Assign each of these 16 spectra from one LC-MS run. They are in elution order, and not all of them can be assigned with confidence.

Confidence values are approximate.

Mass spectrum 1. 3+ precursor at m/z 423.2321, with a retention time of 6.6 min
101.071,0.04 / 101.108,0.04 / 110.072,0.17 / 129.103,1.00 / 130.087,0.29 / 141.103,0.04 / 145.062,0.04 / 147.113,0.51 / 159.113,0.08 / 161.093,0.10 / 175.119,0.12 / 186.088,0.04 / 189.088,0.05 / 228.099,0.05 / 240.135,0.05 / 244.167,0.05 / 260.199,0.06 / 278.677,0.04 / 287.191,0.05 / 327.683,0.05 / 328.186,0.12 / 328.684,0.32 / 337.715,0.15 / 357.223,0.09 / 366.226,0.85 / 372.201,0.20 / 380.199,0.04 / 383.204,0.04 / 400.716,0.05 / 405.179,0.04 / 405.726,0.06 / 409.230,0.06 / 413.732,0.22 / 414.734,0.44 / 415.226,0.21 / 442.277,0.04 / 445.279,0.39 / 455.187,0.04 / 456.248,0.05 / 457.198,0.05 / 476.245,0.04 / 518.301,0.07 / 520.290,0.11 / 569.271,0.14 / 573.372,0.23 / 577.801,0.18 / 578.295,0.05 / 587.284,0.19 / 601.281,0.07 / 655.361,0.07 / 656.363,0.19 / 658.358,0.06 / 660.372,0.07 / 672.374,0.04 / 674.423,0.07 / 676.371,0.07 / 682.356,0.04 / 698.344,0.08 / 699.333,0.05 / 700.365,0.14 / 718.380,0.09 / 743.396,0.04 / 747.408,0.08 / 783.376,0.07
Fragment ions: 175.119 is y1 +R, 783.376 is y6, 520.290 is y8^2+ +KK, 577.801 is y9^2+ +D, 101.071 is imm Q, 101.108 is imm K, 110.072 is imm H
Likeliest peptide: IDKKEQDHVR (prob. 50%)
Probably mixed in: DGTKGQLK, 2+, precursor 423.74. Ions: 147.113 is y1, 260.199 is y2, 445.279 is y4, 573.372 is y5, 674.423 is y6, 700.365 is b7

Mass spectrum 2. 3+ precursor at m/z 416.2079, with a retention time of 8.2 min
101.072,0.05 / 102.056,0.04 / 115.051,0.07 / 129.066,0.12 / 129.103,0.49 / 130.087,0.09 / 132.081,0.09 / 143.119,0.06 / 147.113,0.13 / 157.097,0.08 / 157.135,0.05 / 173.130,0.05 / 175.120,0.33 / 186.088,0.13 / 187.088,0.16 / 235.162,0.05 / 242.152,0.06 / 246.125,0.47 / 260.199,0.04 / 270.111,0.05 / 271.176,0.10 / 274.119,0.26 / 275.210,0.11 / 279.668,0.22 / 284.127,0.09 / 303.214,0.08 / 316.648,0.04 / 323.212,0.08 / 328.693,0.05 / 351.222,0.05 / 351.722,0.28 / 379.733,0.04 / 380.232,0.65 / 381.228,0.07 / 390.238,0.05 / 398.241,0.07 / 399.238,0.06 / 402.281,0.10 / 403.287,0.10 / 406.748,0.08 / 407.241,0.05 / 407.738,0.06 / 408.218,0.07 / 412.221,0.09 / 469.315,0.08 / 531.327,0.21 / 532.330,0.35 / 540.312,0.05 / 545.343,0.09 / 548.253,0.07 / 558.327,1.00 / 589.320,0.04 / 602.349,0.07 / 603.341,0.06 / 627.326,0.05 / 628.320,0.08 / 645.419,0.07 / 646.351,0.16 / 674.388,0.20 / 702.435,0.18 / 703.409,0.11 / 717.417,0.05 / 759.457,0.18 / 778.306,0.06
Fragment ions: 147.113 is y1 +K, 275.210 is y2 +K, 469.315 is y4 +PP, 235.162 is y4^2+, 778.306 is b6, 129.103 is y1-H2O, 130.087 is y1-NH3, 102.056 is imm E
Likeliest peptide: DDFREDPPKK (prob. 45%)

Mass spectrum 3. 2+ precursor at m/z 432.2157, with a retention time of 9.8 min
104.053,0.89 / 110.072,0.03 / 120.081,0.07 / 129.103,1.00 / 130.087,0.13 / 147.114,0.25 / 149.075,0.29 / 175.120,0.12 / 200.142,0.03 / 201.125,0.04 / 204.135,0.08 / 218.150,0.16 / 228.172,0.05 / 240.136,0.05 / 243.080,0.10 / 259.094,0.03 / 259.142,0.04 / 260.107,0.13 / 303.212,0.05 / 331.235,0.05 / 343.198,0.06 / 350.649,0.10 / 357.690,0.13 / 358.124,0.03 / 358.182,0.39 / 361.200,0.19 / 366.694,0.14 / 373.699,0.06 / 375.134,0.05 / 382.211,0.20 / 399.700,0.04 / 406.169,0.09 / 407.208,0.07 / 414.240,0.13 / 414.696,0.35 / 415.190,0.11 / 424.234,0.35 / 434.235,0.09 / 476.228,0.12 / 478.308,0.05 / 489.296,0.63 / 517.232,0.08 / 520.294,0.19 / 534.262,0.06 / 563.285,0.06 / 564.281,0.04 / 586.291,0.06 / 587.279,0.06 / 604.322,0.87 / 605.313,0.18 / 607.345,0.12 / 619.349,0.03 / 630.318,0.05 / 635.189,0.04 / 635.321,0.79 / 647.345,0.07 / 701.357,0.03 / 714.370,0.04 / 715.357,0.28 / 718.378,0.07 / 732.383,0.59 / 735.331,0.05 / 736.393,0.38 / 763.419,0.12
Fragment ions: no ion series assigned
Likeliest peptide: unknown

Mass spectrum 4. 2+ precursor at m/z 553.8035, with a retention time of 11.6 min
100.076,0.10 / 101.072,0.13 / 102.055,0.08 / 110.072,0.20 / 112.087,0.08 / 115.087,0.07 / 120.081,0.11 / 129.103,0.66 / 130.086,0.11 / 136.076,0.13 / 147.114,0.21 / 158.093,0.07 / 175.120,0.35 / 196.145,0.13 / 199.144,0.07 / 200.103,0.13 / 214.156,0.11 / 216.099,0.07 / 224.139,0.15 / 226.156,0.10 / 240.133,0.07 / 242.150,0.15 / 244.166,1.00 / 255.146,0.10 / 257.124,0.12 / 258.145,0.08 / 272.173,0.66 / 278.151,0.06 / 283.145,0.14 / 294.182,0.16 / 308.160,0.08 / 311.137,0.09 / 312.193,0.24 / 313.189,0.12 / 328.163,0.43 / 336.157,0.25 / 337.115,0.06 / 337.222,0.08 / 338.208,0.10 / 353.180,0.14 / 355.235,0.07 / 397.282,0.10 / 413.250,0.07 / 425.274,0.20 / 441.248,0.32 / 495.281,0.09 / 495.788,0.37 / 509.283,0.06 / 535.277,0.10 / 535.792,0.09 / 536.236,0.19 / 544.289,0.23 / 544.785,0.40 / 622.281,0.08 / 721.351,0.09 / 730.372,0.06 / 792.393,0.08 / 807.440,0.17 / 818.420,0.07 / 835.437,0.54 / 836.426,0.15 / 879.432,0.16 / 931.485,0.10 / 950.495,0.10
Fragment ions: no ion series assigned
Likeliest peptide: not identified

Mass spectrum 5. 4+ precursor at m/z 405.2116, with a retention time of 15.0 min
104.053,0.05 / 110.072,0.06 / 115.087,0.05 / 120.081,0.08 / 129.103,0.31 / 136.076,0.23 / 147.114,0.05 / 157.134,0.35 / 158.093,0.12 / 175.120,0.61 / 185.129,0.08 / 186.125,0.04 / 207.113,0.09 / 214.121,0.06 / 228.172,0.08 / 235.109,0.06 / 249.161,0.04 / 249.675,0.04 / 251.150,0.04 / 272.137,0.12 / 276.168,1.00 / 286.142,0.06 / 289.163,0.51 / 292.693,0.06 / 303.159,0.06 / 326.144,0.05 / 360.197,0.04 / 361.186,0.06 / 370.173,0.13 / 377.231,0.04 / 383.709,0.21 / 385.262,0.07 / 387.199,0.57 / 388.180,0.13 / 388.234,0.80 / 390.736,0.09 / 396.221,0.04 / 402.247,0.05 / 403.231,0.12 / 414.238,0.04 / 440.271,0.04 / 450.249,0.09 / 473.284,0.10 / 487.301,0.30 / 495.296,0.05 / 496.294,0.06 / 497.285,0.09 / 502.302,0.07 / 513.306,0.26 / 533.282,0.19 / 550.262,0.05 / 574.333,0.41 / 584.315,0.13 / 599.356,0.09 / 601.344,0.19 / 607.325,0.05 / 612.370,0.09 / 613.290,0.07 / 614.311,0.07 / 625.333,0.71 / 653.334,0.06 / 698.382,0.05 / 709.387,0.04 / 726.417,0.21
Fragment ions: no ion series assigned
Likeliest peptide: unknown
Several fragments fit a peptide of similar m/z: VKVADVNVVNR, 3+, precursor 404.91. Ions: 175.120 is y1, 228.172 is b2, 289.163 is y2, 388.234 is y3, 487.301 is y4, 513.306 is b5, 601.344 is y5, 612.370 is b6, 726.417 is b7

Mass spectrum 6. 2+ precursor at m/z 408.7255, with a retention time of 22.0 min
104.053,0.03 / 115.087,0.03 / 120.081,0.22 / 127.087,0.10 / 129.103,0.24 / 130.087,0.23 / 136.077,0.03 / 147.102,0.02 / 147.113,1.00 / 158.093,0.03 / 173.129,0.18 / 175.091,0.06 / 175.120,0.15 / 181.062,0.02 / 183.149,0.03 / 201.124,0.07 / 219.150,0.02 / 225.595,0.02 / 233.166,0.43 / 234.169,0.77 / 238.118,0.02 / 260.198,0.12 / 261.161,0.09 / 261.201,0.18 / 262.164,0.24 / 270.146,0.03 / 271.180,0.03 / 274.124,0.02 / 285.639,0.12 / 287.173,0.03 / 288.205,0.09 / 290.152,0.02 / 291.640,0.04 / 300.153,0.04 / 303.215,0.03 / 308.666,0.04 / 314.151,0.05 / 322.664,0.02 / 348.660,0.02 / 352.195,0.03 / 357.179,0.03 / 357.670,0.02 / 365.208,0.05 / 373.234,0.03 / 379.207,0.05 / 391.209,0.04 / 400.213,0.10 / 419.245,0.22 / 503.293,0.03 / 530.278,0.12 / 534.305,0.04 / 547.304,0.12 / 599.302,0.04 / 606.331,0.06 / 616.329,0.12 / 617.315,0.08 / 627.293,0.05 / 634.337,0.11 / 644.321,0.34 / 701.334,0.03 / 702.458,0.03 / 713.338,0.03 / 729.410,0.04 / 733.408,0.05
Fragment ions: no ion series assigned
Likeliest peptide: unidentified

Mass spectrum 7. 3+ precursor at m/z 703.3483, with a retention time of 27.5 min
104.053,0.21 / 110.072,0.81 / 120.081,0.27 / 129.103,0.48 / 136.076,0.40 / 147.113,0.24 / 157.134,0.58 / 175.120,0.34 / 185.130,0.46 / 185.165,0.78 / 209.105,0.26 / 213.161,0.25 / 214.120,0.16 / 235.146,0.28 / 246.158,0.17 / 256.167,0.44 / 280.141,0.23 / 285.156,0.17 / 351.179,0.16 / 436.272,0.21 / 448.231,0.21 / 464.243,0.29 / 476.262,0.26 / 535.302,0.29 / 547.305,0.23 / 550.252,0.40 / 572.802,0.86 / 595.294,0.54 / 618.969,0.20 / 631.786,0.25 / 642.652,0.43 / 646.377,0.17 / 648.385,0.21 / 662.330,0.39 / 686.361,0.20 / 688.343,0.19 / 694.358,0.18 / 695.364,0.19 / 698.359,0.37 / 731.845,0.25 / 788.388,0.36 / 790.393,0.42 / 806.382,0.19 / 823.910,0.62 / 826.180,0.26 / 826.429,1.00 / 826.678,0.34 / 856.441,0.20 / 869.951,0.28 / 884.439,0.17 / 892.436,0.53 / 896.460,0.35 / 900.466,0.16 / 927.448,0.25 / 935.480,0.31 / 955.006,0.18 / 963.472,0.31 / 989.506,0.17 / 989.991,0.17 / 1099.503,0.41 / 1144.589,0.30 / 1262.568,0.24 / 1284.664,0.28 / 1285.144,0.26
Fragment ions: no ion series assigned
Likeliest peptide: unidentified

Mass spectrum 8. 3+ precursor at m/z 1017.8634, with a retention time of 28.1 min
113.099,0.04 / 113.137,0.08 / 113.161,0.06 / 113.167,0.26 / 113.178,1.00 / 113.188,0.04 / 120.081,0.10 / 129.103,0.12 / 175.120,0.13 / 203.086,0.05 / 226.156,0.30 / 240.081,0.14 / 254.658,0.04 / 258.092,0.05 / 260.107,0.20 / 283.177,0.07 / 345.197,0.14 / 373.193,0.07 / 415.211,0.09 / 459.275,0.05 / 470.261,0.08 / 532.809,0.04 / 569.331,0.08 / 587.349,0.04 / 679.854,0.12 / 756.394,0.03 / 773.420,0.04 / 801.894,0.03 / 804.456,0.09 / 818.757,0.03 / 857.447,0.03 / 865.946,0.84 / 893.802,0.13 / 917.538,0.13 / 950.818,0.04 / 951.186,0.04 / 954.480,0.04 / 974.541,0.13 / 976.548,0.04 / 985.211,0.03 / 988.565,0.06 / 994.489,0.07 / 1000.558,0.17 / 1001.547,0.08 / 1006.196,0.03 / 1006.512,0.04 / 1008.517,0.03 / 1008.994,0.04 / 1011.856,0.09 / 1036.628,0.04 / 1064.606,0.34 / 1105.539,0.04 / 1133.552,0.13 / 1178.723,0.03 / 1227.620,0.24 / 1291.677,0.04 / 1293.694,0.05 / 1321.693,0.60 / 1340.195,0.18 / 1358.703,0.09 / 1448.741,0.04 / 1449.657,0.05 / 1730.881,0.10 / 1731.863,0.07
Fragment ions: no ion series assigned
Likeliest peptide: no confident match

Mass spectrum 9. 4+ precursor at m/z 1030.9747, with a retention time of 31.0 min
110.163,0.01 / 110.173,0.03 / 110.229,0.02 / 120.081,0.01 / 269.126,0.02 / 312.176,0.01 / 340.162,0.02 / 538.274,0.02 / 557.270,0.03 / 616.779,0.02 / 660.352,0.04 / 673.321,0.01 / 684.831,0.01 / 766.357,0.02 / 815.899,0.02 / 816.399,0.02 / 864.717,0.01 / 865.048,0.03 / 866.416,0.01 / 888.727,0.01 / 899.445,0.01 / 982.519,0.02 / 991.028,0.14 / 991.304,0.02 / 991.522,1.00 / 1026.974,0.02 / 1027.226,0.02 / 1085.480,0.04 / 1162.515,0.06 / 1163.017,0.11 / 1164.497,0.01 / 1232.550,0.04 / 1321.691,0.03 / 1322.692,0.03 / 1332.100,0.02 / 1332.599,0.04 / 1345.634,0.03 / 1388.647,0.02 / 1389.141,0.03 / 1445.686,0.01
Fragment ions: no ion series assigned
Likeliest peptide: none found

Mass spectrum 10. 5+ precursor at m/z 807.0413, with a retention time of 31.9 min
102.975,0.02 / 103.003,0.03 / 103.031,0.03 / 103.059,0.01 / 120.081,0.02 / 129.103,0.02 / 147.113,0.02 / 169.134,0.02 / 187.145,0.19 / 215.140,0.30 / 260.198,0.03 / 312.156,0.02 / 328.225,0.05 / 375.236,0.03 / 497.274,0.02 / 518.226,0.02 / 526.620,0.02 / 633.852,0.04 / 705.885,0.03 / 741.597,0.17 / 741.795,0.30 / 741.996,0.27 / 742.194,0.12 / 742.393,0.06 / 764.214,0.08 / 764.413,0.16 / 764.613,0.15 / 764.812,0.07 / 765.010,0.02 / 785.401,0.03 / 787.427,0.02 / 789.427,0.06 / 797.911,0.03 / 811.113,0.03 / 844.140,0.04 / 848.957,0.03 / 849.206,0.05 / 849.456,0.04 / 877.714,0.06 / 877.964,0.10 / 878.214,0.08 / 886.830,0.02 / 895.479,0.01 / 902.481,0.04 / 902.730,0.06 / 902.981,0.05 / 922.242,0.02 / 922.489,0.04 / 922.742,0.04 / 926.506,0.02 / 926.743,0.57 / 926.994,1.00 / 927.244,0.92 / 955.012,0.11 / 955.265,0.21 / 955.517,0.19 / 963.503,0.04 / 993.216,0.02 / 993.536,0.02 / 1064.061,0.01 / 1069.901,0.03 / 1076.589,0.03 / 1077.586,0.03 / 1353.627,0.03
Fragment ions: 375.236 is y3 +TVR, 633.852 is y12^2+, 789.427 is y15^2+ +PVD, 526.620 is y15^3+, 787.427 is y22^3+, 811.113 is y23^3+ +A, 844.140 is y24^3+ +V, 886.830 is y25^3+ +K, 993.216 is y28^3+ +GFD, 1069.901 is y30^3+ +TE, 741.597 is y35^5+, 764.214 is y36^5+ +L, 215.140 is b2 +TL, 328.225 is b3 +L, 922.489 is b18^2+, 742.393 is b14-H2O^2+, 187.145 is a2, 120.081 is imm F, 741.795 is y35^5+ 13C, 741.996 is y35^5+ 13C2, 742.194 is y35^5+ 13C3, 764.413 is y36^5+ 13C, 764.613 is y36^5+ 13C2, 764.812 is y36^5+ 13C3
Likeliest peptide: TLLPVDGKTEGFDKVAGDRLEIVPVDNPLAARPGDTVR (prob. 90%)

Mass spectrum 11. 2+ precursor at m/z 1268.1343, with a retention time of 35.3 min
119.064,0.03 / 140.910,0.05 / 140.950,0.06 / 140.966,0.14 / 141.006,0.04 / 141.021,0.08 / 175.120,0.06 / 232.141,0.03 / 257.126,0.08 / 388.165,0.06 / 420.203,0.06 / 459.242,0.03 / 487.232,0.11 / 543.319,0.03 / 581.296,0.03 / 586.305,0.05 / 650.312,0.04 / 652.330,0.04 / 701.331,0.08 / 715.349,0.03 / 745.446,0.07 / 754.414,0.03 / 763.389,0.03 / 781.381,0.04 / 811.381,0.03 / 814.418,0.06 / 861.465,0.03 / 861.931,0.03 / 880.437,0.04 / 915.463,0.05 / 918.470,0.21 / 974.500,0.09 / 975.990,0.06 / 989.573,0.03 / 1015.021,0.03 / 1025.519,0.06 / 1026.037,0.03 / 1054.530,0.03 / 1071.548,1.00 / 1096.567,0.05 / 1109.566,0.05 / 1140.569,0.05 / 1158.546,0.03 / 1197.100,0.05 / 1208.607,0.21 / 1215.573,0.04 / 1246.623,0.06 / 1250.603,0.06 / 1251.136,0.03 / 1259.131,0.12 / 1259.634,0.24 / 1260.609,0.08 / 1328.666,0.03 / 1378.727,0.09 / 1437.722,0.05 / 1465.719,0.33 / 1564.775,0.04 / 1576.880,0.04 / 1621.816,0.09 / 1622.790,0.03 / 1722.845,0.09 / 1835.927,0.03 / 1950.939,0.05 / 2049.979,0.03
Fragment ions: 543.319 is y5, 754.414 is y7 +PN, 1109.566 is y11, 1246.623 is y12 +H, 1328.666 is y13-NH3, 1622.790 is y15-NH3, 811.381 is y15-H2O^2+, 1259.131 is p-H2O^2+, 1259.634 is p-NH3^2+
Likeliest peptide: DANGIILQAMYVHPSGNPNPLGEK (prob. 60%)
Probably mixed in: AGQMVVDITGGEGIHPPNLMVGGMR, 2+, precursor 1268.64. Ions: 175.120 is y1, 257.126 is b3, 388.165 is b4, 420.203 is y4, 487.232 is b5, 586.305 is b6, 650.312 is y6, 701.331 is b7, 814.418 is b8, 915.463 is b9, 1071.548 is y10, 1158.546 is b12, 1208.607 is y11, 1215.573 is b13, 1465.719 is b15, 1564.775 is y15, 1722.845 is y17, 1835.927 is y18

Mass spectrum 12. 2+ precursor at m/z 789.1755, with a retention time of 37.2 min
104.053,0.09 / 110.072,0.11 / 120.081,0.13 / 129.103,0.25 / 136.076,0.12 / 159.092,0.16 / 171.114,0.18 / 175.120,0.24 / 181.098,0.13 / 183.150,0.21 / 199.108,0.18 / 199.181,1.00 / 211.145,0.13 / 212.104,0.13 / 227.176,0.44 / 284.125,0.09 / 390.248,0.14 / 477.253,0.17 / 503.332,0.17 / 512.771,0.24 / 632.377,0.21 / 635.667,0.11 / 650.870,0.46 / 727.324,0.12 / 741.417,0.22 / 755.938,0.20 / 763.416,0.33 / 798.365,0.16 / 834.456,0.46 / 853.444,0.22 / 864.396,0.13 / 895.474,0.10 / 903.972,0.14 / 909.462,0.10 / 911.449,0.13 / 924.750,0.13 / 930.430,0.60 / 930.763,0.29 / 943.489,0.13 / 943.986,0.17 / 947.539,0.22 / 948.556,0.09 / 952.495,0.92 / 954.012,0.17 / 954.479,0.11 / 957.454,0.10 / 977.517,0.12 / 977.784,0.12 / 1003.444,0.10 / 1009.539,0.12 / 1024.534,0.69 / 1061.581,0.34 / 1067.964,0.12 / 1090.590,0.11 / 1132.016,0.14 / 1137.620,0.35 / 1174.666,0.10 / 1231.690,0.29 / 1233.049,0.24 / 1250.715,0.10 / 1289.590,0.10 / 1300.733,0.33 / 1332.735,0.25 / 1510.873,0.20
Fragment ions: no ion series assigned
Likeliest peptide: no reliable match

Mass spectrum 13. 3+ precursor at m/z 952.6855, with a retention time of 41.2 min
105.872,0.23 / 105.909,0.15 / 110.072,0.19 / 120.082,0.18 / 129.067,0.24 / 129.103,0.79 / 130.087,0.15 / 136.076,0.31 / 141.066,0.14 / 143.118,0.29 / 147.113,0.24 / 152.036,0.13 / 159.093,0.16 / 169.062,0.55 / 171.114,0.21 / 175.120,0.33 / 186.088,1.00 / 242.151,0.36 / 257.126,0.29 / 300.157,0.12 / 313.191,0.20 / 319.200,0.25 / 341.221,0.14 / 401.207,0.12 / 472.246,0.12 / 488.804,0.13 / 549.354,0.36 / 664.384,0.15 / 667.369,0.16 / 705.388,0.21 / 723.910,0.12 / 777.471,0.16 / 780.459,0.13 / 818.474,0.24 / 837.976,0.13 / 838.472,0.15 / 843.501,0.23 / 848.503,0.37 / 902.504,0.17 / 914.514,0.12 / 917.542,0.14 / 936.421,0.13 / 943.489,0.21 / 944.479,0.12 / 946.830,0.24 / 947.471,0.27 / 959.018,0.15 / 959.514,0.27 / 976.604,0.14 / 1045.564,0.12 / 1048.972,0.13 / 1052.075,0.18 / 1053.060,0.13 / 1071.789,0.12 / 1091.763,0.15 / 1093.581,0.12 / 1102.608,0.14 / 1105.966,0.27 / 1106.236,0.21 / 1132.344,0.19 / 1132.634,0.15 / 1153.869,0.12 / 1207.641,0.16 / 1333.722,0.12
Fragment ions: no ion series assigned
Likeliest peptide: no peptide assigned

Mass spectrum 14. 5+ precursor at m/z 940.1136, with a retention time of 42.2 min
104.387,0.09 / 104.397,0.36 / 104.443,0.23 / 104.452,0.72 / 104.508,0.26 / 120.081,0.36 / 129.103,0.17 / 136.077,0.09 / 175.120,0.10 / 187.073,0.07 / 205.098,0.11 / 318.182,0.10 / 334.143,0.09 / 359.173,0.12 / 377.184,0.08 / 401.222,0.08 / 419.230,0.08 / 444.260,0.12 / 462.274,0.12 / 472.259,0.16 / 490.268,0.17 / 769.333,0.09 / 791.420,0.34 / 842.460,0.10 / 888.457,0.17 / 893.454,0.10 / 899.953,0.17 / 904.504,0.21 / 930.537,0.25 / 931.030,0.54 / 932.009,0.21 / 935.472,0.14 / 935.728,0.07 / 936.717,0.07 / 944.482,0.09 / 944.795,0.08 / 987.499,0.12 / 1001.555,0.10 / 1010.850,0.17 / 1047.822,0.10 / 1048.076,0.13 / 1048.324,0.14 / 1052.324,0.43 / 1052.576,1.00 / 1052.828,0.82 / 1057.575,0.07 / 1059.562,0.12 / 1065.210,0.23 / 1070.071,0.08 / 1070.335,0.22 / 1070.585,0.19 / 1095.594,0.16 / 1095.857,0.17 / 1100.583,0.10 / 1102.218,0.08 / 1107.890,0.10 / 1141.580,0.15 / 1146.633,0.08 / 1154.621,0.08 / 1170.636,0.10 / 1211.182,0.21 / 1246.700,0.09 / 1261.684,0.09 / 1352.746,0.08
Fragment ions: no ion series assigned
Likeliest peptide: no confident match

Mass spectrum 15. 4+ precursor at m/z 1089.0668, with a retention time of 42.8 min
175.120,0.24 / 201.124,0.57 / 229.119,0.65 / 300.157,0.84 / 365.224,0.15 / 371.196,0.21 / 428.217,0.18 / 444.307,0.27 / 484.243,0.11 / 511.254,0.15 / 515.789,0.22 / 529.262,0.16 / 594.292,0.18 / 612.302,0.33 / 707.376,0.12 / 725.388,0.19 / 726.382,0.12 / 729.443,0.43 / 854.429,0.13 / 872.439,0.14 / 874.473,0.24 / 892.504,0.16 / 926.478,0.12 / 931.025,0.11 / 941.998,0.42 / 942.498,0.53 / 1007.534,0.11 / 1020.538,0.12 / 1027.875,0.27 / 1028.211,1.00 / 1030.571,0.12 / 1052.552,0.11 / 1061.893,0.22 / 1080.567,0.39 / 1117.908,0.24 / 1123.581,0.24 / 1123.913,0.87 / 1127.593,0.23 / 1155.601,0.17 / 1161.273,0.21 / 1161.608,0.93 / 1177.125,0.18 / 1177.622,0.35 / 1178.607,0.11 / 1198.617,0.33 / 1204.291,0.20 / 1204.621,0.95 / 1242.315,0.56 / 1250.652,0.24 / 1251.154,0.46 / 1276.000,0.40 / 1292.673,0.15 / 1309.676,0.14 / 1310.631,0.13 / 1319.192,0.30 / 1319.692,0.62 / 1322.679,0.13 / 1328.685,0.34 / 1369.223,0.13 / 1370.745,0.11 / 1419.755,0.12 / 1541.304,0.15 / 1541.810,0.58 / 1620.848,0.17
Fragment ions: no ion series assigned
Likeliest peptide: unassigned

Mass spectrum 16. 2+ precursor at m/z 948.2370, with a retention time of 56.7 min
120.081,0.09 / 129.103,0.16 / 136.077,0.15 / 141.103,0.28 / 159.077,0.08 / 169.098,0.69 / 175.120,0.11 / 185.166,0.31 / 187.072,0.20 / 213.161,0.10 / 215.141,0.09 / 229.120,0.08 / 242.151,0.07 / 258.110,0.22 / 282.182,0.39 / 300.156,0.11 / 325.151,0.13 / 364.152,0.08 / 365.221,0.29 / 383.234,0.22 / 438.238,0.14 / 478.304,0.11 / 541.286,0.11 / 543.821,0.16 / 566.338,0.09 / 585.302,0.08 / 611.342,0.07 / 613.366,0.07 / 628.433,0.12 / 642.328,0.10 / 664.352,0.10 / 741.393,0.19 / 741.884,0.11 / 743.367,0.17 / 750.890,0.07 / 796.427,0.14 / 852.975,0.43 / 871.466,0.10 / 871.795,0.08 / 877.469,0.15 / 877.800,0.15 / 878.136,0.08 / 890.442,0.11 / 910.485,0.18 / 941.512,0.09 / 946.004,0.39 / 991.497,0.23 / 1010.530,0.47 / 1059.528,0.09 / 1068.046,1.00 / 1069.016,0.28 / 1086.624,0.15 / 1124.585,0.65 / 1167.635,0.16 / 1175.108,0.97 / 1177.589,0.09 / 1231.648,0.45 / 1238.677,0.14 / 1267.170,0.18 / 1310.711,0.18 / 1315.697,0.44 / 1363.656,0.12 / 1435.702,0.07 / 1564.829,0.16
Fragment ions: no ion series assigned
Likeliest peptide: unidentified

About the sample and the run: The study covers Nitratidesulfovibrio vulgaris str. Hildenborough and Methanococcus maripaludis S2. Sample conditions: material: whole cells; medium: CCMA medium, anaerobic, 37 °C; time: stationary phase. Cleavage enzyme: trypsin. The mass spectrometer used was Orbitrap Exploris 480, with HCD as the fragmentation method.